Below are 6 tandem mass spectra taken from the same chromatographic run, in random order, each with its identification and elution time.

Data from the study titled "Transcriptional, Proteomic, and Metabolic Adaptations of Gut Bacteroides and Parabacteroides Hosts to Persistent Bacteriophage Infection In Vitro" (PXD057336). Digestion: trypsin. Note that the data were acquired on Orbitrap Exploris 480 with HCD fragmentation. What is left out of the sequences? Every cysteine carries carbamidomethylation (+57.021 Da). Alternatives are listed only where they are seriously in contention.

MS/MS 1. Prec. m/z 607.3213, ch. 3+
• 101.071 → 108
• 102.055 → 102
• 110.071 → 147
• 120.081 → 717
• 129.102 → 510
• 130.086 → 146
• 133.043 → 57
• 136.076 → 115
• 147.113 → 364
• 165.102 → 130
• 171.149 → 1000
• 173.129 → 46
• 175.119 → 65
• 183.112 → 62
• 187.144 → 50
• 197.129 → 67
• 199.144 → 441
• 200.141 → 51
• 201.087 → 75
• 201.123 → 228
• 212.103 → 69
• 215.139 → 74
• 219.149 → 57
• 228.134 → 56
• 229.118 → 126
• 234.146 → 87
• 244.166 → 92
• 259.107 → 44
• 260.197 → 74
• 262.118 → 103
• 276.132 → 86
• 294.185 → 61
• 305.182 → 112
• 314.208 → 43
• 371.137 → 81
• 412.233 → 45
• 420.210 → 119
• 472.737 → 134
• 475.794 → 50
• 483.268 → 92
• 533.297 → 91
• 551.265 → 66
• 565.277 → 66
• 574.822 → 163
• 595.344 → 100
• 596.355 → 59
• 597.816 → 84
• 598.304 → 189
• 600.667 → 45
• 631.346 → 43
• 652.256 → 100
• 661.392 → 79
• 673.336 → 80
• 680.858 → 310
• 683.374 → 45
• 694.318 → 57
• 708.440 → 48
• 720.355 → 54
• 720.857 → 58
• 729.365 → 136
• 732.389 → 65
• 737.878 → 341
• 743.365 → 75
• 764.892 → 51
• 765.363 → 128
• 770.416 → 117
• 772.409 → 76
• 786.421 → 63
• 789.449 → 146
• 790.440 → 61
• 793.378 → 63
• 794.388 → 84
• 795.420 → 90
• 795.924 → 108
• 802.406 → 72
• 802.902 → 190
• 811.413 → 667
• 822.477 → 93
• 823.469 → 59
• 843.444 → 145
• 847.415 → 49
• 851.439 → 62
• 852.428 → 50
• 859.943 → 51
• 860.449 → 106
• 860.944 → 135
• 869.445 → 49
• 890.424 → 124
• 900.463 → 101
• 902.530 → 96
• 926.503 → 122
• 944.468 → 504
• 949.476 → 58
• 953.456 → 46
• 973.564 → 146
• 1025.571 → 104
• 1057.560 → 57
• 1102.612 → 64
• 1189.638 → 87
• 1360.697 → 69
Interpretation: VVFNGNSEAIQKIDASK
Estimated probability: 0.99
Close rivals: none found
Explained peaks:
- Q immonium, 101.07
- E immonium, 102.06
- F immonium, 120.08
- y1-H2O, 129.10
- y1-NH3, 130.09
- y1, 147.11
- a2, 171.15
- b2, 199.14
- int(EA), 201.09
- int(ID-CO), 201.12
- int(ID), 229.12
- y2, 234.15
- int(FN), 262.12
- y3, 305.18
- y4, 420.21
- y5, 533.30
- y6, 661.39
- y13++, 680.86
- y14-NH3++, 729.37
- y14++, 737.88
- y7, 789.45
- y15-H2O++, 802.41
- y15-NH3++, 802.90
- y15++, 811.41
- y16-NH3++, 852.43
- y16++, 860.94
- y8, 902.53
- y9, 973.56
- y10, 1102.61
- y11, 1189.64
- y13, 1360.70
Likely also present: FQQTM(ox)ILPDNVDKEK, 3+, precursor 607.97. Ions: b2 276.13, y6 732.39, b6 765.36, y7 847.42, y8 944.47
RT (min): 54.5

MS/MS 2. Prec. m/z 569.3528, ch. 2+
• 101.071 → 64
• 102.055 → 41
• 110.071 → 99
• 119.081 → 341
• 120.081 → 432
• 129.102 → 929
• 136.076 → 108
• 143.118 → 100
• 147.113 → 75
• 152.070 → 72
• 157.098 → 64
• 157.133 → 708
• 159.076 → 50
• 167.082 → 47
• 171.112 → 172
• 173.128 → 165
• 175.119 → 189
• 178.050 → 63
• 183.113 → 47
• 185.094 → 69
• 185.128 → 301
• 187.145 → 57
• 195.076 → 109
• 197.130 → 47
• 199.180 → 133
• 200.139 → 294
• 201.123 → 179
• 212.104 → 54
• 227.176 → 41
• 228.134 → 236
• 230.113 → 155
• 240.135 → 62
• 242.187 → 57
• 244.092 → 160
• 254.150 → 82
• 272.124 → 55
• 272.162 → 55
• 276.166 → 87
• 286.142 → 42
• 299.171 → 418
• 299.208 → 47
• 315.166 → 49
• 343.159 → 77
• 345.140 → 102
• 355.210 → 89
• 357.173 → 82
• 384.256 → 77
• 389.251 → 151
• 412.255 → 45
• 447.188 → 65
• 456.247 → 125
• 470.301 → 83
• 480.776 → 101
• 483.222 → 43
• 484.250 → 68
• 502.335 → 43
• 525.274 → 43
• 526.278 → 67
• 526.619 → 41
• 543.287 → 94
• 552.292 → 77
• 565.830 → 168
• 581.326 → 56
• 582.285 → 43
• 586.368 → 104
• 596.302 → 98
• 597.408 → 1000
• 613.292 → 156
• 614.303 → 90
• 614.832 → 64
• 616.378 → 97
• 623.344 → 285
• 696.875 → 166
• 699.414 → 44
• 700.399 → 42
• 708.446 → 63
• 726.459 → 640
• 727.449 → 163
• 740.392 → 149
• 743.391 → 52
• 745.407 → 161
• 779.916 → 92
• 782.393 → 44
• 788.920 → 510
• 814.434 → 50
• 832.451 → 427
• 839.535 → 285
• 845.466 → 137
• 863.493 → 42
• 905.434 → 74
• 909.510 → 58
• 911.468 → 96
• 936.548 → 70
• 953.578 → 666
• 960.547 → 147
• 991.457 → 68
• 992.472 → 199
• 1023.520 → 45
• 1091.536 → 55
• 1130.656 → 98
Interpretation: AINIEPILVR
Estimated probability: 0.99
Close rivals: none found
Explained peaks:
- E immonium, 102.06
- a2, 157.13
- y1, 175.12
- b2, 185.13
- b3, 299.17
- y5++, 299.21
- b4, 412.26
- y5, 597.41
- y6-H2O, 708.45
- y7, 839.54
- y8-NH3, 936.55
- y8, 953.58
Likely also present: TQDIKLPSFDGLKSENIITR, 4+, precursor 569.56. Ions: b2 230.11, y2 276.17, b3 345.14, y3 389.25, y4 502.34, y5 616.38, y7 832.45, y8 960.55, y10 1130.66
RT (min): 81.1

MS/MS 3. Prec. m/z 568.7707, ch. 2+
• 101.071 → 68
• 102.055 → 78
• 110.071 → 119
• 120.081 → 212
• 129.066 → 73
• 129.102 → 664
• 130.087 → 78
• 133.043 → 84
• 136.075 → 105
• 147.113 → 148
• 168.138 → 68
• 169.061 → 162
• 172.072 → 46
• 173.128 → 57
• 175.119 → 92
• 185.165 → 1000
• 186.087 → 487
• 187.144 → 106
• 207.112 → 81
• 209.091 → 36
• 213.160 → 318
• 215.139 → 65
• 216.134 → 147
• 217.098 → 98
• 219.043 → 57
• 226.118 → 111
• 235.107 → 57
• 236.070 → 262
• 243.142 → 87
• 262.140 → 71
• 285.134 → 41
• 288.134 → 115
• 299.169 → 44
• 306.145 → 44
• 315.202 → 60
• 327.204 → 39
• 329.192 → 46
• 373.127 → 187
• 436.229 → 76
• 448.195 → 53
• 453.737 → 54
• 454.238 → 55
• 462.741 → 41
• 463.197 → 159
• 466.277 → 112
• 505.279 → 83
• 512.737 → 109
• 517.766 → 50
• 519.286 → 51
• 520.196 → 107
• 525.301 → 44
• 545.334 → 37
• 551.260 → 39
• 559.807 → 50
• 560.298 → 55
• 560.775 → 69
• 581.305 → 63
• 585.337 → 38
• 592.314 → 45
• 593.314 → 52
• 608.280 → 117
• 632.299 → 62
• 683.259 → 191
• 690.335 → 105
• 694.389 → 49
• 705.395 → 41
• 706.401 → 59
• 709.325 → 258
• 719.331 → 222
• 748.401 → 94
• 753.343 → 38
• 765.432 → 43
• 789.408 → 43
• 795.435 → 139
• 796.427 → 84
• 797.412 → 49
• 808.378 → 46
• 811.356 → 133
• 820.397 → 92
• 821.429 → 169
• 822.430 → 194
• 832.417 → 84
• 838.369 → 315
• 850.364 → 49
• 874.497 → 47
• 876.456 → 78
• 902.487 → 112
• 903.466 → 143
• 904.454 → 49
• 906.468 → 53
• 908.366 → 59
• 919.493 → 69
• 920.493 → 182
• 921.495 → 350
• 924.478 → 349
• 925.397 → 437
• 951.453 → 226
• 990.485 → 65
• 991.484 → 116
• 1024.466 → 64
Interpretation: GQIETGDNFR
Estimated probability: 0.99
Close rivals: none found
Explained peaks:
- Q immonium, 101.07
- E immonium, 102.06
- F immonium, 120.08
- b2-NH3, 169.06
- y1, 175.12
- b2, 186.09
- b3, 299.17
- y3, 436.23
- y4, 551.26
- y5, 608.28
- y6, 709.33
- y7, 838.37
- y8, 951.45
Likely also present: VIETIDYRK, 2+, precursor 568.82. Ions: y1 147.11, b2 213.16, y3 466.28, y4 581.31, y5 694.39, y6 795.44, y7 924.48
RT (min): 43.4

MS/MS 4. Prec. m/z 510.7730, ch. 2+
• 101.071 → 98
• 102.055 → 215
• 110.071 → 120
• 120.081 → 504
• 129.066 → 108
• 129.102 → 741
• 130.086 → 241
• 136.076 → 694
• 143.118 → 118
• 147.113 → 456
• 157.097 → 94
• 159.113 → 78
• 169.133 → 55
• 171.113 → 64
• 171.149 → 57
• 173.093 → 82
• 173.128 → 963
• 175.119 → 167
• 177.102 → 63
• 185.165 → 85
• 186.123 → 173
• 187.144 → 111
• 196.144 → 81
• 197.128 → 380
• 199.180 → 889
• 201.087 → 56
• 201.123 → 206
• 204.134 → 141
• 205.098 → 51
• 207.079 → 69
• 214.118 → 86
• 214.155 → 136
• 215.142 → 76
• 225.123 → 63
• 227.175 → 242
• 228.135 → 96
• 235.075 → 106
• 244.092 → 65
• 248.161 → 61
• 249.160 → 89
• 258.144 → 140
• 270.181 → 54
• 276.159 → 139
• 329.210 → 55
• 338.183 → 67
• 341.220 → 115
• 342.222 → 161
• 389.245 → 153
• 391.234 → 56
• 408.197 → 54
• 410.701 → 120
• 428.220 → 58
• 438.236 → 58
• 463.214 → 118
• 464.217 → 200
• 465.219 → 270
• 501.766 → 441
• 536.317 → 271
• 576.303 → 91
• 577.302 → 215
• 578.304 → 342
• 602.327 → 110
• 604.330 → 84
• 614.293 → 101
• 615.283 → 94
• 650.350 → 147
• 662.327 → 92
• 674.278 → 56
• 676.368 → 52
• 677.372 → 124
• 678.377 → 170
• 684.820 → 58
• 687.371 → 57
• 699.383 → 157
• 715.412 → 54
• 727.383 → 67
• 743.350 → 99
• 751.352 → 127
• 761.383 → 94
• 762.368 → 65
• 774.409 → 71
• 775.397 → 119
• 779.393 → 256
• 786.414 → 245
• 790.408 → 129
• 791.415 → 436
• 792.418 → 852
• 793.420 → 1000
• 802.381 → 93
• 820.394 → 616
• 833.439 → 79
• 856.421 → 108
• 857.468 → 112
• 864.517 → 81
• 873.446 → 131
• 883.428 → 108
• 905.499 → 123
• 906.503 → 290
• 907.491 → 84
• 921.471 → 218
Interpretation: QIENFLEK
Estimated probability: 0.99
Close rivals: none found
Explained peaks:
- a1, 101.07
- E immonium, 102.06
- F immonium, 120.08
- y1-H2O, 129.10
- y1-NH3, 130.09
- y1, 147.11
- a2, 214.16
- b2-NH3, 225.12
- y2-H2O, 258.14
- y2, 276.16
- y3, 389.25
- y7-NH3++, 438.24
- precursor-H2O++, 501.77
- y4, 536.32
- b5-H2O, 614.29
- b5-NH3, 615.28
- y5, 650.35
- b6-H2O, 727.38
- y6-H2O, 761.38
- y6-NH3, 762.37
- y6, 779.39
- b7-H2O, 856.42
RT (min): 57.9

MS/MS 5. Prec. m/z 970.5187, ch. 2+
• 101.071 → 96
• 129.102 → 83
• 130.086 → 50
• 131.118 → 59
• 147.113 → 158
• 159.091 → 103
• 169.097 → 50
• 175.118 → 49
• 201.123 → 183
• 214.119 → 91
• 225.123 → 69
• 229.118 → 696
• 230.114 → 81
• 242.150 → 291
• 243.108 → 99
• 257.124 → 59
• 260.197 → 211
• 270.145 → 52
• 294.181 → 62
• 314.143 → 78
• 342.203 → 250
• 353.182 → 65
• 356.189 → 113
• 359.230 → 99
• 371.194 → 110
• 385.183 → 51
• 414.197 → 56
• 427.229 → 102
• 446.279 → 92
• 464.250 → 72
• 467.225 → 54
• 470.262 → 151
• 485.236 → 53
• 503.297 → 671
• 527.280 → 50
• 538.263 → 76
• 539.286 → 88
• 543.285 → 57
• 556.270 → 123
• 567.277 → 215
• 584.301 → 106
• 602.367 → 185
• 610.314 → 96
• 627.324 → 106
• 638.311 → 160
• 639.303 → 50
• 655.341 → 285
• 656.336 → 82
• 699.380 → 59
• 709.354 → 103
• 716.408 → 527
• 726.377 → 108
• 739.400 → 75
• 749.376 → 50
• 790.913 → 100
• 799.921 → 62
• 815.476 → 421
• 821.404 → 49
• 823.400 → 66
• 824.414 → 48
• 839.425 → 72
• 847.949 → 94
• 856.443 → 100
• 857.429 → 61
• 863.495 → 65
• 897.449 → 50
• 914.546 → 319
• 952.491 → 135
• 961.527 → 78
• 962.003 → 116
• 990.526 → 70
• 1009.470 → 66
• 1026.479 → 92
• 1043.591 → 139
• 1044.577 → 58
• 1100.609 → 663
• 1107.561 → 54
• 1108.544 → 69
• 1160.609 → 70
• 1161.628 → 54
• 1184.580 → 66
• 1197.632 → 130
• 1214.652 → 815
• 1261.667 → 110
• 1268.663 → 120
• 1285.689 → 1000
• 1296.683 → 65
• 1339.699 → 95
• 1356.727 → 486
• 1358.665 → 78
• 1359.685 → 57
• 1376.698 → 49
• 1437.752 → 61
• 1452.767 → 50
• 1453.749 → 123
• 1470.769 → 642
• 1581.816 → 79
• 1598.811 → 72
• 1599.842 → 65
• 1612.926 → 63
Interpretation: VELQNAANGEVVNVGWIK
Estimated probability: 0.99
Close rivals: none found
Explained peaks:
- Q immonium, 101.07
- y1-H2O, 129.10
- y1-NH3, 130.09
- y1, 147.11
- W immonium, 159.09
- a2, 201.12
- int(VN), 214.12
- b2, 229.12
- int(LQ), 242.15
- int(QN), 243.11
- int(NAA), 257.12
- y2, 260.20
- int(QNA), 314.14
- b3, 342.20
- int(ELQ-H2O), 353.18
- int(ELQ), 371.19
- int(QNAA), 385.18
- int(LQNA), 427.23
- y3, 446.28
- b4, 470.26
- int(ELQN), 485.24
- y4, 503.30
- b5-NH3, 567.28
- b5, 584.30
- y5, 602.37
- b6-NH3, 638.31
- b6, 655.34
- y6-NH3, 699.38
- b7-NH3, 709.35
- y6, 716.41
- b7, 726.38
- y15-H2O++, 790.91
- y15++, 799.92
- y7, 815.48
- b8-NH3, 823.40
- y16-NH3++, 847.95
- b9, 897.45
- y8, 914.55
- precursor-NH3++, 962.00
- b10, 1026.48
- y9, 1043.59
- y10, 1100.61
- y11-NH3, 1197.63
- y11, 1214.65
- y12-NH3, 1268.66
- y12, 1285.69
- y13-NH3, 1339.70
- y13, 1356.73
- y14-H2O, 1452.77
- y14-NH3, 1453.75
- y14, 1470.77
RT (min): 86.9

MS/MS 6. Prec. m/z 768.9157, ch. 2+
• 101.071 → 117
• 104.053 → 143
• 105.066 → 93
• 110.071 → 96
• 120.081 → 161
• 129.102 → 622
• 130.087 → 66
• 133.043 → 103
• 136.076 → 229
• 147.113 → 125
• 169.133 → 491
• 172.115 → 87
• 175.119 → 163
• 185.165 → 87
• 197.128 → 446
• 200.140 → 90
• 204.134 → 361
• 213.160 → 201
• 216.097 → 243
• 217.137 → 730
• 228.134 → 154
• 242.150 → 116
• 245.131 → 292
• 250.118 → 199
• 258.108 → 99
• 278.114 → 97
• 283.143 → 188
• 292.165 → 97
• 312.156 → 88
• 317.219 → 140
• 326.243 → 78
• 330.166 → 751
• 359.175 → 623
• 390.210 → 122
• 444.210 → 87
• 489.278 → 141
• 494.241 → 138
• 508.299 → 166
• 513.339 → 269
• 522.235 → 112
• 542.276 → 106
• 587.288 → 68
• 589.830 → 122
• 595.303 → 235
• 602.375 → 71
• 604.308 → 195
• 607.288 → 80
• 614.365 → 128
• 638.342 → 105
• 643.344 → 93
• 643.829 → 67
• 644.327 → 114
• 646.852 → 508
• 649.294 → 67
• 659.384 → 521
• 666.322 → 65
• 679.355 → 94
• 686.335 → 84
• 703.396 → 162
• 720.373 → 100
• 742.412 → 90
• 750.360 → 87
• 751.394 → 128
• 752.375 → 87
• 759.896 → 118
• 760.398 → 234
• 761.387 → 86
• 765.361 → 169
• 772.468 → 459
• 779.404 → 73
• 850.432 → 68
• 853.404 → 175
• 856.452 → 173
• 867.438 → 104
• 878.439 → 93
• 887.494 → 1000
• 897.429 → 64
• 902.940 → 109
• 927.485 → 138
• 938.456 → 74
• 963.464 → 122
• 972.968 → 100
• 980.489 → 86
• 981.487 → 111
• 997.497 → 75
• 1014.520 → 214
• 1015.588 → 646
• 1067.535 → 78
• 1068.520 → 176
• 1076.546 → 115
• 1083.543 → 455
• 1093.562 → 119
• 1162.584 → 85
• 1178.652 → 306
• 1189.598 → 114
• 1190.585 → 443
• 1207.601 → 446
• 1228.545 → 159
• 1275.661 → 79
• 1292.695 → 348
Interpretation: MINYKDLGLVNTR
Estimated probability: 0.99
Close rivals: none found
Explained peaks:
- M immonium, 104.05
- Y immonium, 136.08
- y1, 175.12
- a2, 217.14
- b2, 245.13
- b3, 359.18
- y3, 390.21
- y4, 489.28
- a4, 494.24
- y9++, 508.30
- b4, 522.24
- y10++, 589.83
- y11-NH3++, 638.34
- y11++, 646.85
- y6, 659.38
- y12++, 703.40
- precursor-NH3++, 760.40
- b6, 765.36
- y7, 772.47
- b7, 878.44
- y8, 887.49
- y9, 1015.59
- y10, 1178.65
- y11-NH3, 1275.66
- y11, 1292.70
Likely also present: SQAEKVGDNYDKIEQVASVSANNDPVIGK, 4+, precursor 769.64. Ions: y1 147.11, y2 204.13, b2 216.10, y3 317.22, y5 513.34, b6 643.34, y7 742.41, y8 856.45, y9 927.49, y10 1014.52
RT (min): 68.4